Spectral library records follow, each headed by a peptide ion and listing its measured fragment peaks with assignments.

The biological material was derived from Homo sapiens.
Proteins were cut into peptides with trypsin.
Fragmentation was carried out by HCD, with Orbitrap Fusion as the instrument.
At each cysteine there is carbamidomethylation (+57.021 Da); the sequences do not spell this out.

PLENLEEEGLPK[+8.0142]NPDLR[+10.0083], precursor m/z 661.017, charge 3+
120.081/0.52
126.686/0.06
129.102/0.15
130.085/0.07
133.127/0.08
134.992/0.06
136.075/0.23
144.076/0.06
144.134/0.08
144.151/0.06
147.112/0.10
159.113/0.13
165.319/0.08
183.150/0.47 a2
187.143/0.11
205.096/0.19
210.025/0.45
211.143/0.19 b2
233.166/0.09
234.168/0.11 int. PK[+8.0142]
244.092/0.12 int. EN
294.223/0.21
298.211/0.86 y2
334.139/0.13
357.173/0.14
429.251/0.13 y7^2
454.227/0.12 b4
510.298/0.18 y4
560.289/0.10 int. PK[+8.0142]NPD
624.337/0.16 y5
643.345/0.10 y11^2
788.300/0.11
821.428/0.11 y14^2
834.895/0.16
857.497/1.00 y7
885.420/0.21
885.939/0.29 y15^2
887.380/0.22
888.369/0.17
942.490/0.16 y16^2
986.437/0.13
1027.602/0.16 y9
1060.500/0.12
ID confidence: near certain, 99%

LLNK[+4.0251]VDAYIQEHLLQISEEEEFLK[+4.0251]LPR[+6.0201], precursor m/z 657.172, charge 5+
120.081/0.49 imm(F)
129.102/0.16
133.127/0.34
136.076/0.81 imm(Y)
173.429/0.15
173.457/0.18
181.139/0.13 y1
189.085/0.16 int. SE-CO
199.180/0.71 a2
201.124/0.14 int. IS
210.025/0.20
217.081/0.23 int. SE
227.176/0.24 b2
230.143/0.21
241.081/0.17 int. EE-H2O
242.150/0.16 int. IQ
247.170/0.18 int. NK[+4.0251]
259.092/0.26 int. EE
278.191/0.65 y2
391.276/0.60 y3
461.266/0.13 b8^2
508.251/0.13 int. IQEH
512.313/0.15 y8-H2O^2
521.317/0.18 y8^2
523.396/0.76 y4
532.300/0.13
576.841/0.23 y9-H2O^2
585.843/0.34 y9^2
609.325/0.28
621.334/0.25
636.480/0.53 y5
641.360/0.22 y10-H2O^2
650.365/0.44 y10^2
664.378/0.13 y16^3
687.432/0.13 b6
693.376/0.16
693.878/1.00 y11^2
700.896/0.16
714.892/0.32 b12^2
744.409/0.23
749.393/0.20
750.417/0.41 y12^2
757.437/0.19
758.470/0.46 b7
771.436/0.36 b13^2
771.928/0.33
783.554/0.55 y6
788.109/0.19
805.441/0.16 y13-H2O^2
805.937/0.20 y13-NH3^2
814.463/0.18
827.980/0.27 b14^2
862.470/0.22 y14-NH3^2
870.991/0.20 y14^2
892.008/0.28 b15^2
893.492/0.13
904.150/0.14 y22^3
912.592/0.49 y7
913.609/0.15
921.537/0.44 b8
1041.643/0.39 y8
1042.633/0.22
1170.678/0.25 y9
1386.743/0.24 y11
ID confidence: near certain, 99%

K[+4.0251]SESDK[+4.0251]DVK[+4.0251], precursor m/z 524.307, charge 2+
122.797/0.12
124.556/0.10
132.724/0.12
133.127/0.76 y1-H2O
134.111/0.18 y1-NH3
141.675/0.14
141.721/0.19
141.735/0.17
141.805/0.15
149.875/0.12
151.138/0.24 y1
174.958/0.17
221.479/0.13
225.079/0.14
241.290/0.13
250.206/0.70 y2
441.274/0.17
497.360/0.17
515.299/0.24 prec-H2O^2
515.797/0.29 prec-NH3^2
666.289/0.20
692.955/0.16
765.356/0.18
780.394/0.38 b7-H2O
798.407/0.43 b7
897.480/0.36 b8
915.488/1.00 y8
ID confidence: near certain, 99%

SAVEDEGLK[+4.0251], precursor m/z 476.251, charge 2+
120.081/0.05
129.102/0.14
131.072/0.05
131.082/0.83 a2
133.126/0.14 y1-H2O
136.075/0.17
137.116/0.12
142.294/0.04
142.355/0.06
142.397/0.06
142.744/0.05
143.117/0.07 int. AV-CO
151.138/0.10 y1
159.076/0.36 b2
159.112/0.06
163.482/0.05
171.113/0.05 int. AV
173.454/0.12
185.127/0.06
187.072/0.07 int. EG
201.122/0.12 int. VE-CO
207.112/0.17
210.026/0.12
213.123/0.06
215.139/0.06
222.976/0.07
225.508/0.04
229.119/0.07 int. VE
235.971/0.05
249.987/0.22
258.145/0.09 b3
262.738/0.05
264.222/0.06 y2
267.105/0.05
267.998/0.07
281.959/0.10
302.097/0.08 int. DEG
303.993/0.05
311.970/0.19
316.912/0.05
318.381/0.05
321.242/0.16 y3
355.996/0.22
395.192/0.06
395.423/0.05
425.202/0.12
431.142/0.05 int. EDEG
432.275/0.12 y4-H2O
450.284/0.27 y4
474.334/0.05
481.740/0.05
516.226/0.07
522.258/0.09
530.329/0.09
565.315/0.43 y5
616.318/0.05
635.345/0.13
636.240/0.16
676.349/0.18 y6-H2O
694.355/1.00 y6
722.368/0.12
765.325/0.06
792.409/0.12
793.423/0.93 y7
ID confidence: near certain, 99%